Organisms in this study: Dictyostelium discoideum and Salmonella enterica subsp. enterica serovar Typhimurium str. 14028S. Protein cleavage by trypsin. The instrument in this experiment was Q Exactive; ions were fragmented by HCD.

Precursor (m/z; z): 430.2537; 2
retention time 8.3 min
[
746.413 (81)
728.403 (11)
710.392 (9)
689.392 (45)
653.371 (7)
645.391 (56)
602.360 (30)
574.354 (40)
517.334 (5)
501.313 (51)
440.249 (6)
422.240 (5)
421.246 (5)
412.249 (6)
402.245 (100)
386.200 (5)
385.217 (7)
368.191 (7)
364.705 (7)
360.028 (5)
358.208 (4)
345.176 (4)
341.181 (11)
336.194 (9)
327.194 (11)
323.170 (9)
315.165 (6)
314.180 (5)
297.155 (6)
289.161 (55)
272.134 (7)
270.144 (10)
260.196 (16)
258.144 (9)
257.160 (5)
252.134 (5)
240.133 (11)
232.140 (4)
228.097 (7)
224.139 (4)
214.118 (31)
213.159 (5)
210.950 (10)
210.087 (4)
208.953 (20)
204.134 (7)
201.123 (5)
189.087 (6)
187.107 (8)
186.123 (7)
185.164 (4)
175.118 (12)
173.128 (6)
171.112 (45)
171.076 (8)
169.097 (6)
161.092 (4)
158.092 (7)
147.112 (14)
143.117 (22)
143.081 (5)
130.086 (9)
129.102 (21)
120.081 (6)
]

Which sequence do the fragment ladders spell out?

Given a precursor m/z of 430.2537 and a charge of 2+, the neutral mass equals 858.493 Da.

Starting from water plus a proton (19.018), the y series reads from the C-terminus:
y1 175.118: +156.100 = R
y2 232.140: +57.022 = G
y3 289.161: +57.021 = G
y4 402.245: +113.084 = L/I
y5 501.313: +99.068 = V
y6 602.360: +101.047 = T
y7 689.392: +87.032 = S
y8 746.413: +57.021 = G
Taking the last y ion from MH+ leaves 113.09 = L/I

b series, read from the N-terminus, starting from a proton (1.007):
b2 171.112: +170.105 = possibly A + V, or G + L/I (order not shown)
b3 258.144: +87.032 = S

The spectrum matches LGSTVLGGR, whose calculated mass is 858.492 Da. Telling L from I takes more than these masses.

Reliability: near certain
What each peak is: y1 175.118, y2 232.140, y3 289.161, y4 402.245, y5 501.313, y6 602.360, y7 689.392, y8 746.413, b2 171.112, b3 258.144, y1-NH3 158.092, y3-NH3 272.134, y4-NH3 385.217, y7-H2O++ 336.194, y8-H2O 728.403, y8-H2O++ 364.705, b3-H2O 240.133, b4-H2O 341.181, b5-H2O 440.249, a2 143.117, prec-H2O++ 421.246, int ST-CO 161.092, int ST-H2O 171.076, int TV-CO 173.128, int VL-CO 185.164, int ST 189.087, int TV 201.123, int VL 213.159, int GSTV 345.176